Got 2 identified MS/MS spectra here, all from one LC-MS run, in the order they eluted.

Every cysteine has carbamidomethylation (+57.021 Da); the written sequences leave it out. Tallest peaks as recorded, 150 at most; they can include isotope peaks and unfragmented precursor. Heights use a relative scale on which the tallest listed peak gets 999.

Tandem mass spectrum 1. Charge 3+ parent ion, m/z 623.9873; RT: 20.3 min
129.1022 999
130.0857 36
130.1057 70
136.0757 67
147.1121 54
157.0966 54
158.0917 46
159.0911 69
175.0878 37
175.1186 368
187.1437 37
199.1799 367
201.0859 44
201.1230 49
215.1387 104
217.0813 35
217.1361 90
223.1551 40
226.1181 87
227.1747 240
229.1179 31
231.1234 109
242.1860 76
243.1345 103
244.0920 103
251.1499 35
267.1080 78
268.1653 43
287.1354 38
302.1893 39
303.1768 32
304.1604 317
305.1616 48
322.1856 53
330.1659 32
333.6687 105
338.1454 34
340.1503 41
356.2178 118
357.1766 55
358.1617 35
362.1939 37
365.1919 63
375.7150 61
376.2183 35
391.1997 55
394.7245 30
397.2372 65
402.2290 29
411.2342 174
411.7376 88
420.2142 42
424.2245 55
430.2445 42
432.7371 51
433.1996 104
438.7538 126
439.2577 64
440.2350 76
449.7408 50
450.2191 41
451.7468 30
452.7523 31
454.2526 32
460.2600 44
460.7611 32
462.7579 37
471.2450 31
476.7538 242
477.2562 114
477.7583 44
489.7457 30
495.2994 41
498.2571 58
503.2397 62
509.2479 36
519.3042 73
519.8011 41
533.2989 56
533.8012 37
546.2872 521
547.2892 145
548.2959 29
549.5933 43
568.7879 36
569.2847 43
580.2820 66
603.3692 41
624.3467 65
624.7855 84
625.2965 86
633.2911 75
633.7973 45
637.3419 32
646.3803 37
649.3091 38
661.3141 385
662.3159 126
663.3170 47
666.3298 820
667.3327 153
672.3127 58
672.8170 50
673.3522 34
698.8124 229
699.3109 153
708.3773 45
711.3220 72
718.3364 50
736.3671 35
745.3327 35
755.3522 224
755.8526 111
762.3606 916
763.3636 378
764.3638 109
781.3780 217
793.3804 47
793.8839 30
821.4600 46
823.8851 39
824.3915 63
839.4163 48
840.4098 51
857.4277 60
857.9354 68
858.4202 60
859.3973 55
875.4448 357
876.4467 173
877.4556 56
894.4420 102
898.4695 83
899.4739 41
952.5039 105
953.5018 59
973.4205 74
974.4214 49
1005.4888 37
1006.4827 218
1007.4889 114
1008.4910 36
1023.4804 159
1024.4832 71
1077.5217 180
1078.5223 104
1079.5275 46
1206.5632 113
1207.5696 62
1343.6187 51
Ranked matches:
1) [+43.0058]-LKNKHEAMITDLEER: 0.99
Annotation:
mz,ion
129.1022,a1+
130.1057,a1+ isotope
157.0966,b1+
158.0917,y1-NH3+
175.1186,y1+
187.1437,internal-IT-CO
201.0859,internal-EA
201.1230,internal-DL-CO
215.1387,internal-IT
217.0813,internal-TD
229.1179,internal-DL
243.1345,internal-LE
267.1080,internal-HE
268.1653,b2-NH3+
287.1354,y2-NH3+
304.1604,y2+
305.1616,y2+ isotope
330.1659,internal-ITD
338.1454,internal-HEA
340.1503,internal-DLE-H2O
358.1617,internal-DLE
424.2245,b7-NH3++
432.7371,b7++
433.1996,y3+
489.7457,b8-NH3++
498.2571,b8++
509.2479,internal-NKHE
546.2872,y4+
547.2892,y4+ isotope
548.2959,y4+ 2nd isotope
646.3803,b5-H2O+
661.3141,y5+
662.3159,y5+ isotope
663.3170,y5+ 2nd isotope
672.3127,y11++
672.8170,y11++ isotope
736.3671,y12++
745.3327,y6-NH3+
762.3606,y6+
763.3636,y6+ isotope
764.3638,y6+ 2nd isotope
793.3804,y13++
793.8839,y13++ isotope
839.4163,b14-H2O++
857.4277,y14++
857.9354,y14++ isotope
858.4202,y7-NH3+
875.4448,y7+
876.4467,y7+ isotope
877.4556,y7+ 2nd isotope
1006.4827,y8+
1007.4889,y8+ isotope
1008.4910,y8+ 2nd isotope
1077.5217,y9+
1078.5223,y9+ isotope
1079.5275,y9+ 2nd isotope
1206.5632,y10+
1207.5696,y10+ isotope
1343.6187,y11+

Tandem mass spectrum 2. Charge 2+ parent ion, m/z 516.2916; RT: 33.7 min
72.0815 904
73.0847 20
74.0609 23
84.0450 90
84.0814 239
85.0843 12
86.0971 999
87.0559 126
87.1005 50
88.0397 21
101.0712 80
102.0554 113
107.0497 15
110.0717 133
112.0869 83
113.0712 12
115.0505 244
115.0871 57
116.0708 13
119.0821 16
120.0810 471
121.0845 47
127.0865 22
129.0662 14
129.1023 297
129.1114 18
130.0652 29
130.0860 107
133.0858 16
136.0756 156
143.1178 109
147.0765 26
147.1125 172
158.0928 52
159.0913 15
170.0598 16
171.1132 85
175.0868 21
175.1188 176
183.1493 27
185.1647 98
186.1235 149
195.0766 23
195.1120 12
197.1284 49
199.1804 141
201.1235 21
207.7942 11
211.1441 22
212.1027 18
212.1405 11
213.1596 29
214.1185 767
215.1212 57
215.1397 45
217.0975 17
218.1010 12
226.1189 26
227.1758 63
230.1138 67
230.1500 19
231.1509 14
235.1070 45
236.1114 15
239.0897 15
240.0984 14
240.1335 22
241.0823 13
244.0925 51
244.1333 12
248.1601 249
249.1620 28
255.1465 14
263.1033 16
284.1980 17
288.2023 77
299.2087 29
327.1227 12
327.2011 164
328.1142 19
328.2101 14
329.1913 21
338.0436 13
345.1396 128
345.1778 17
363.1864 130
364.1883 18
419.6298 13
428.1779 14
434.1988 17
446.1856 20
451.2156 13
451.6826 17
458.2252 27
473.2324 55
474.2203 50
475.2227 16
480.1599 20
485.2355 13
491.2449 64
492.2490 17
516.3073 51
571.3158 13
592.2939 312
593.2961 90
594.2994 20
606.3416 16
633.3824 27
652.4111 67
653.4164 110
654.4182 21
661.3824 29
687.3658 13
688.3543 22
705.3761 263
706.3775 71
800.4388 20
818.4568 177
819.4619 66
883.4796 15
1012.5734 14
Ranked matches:
1) [+43.0058]-AVLLTQDTK: 0.99
Annotation:
mz,ion
72.0815,V immonium
73.0847,V immonium isotope
74.0609,T immonium
84.0450,Q-NH3 immonium
84.0814,K-NH3 immonium
85.0843,K-NH3 immonium isotope
86.0971,L/I immonium
87.0559,a1+
87.1005,L/I immonium isotope
88.0397,D immonium
101.0712,Q immonium
115.0505,b1+
129.1023,y1-H2O+
130.0860,y1-NH3+
147.1125,y1+
185.1647,internal-VL-CO
186.1235,a2+
197.1284,internal-LT-H2O
199.1804,internal-LL-CO
212.1027,internal-TQ-H2O
213.1596,internal-VL
214.1185,b2+
215.1212,b2+ isotope
215.1397,internal-LT
227.1758,internal-LL
230.1138,internal-TQ
230.1500,y2-H2O+
244.0925,internal-QD
248.1601,y2+
249.1620,y2+ isotope
299.2087,a3+
327.2011,b3+
345.1396,internal-TQD
345.1778,y3-H2O+
363.1864,y3+
364.1883,y3+ isotope
446.1856,internal-TQDT
458.2252,internal-LTQD
473.2324,y4-H2O+
474.2203,y4-NH3+
475.2227,y4-NH3+ isotope
491.2449,y4+
492.2490,y4+ isotope
592.2939,y5+
593.2961,y5+ isotope
594.2994,y5+ 2nd isotope
687.3658,y6-H2O+
688.3543,y6-NH3+
705.3761,y6+
706.3775,y6+ isotope
818.4568,y7+
819.4619,y7+ isotope

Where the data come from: Biological source: Homo sapiens. Enzymatic digestion was performed using trypsin. Fragmentation was done with HCD.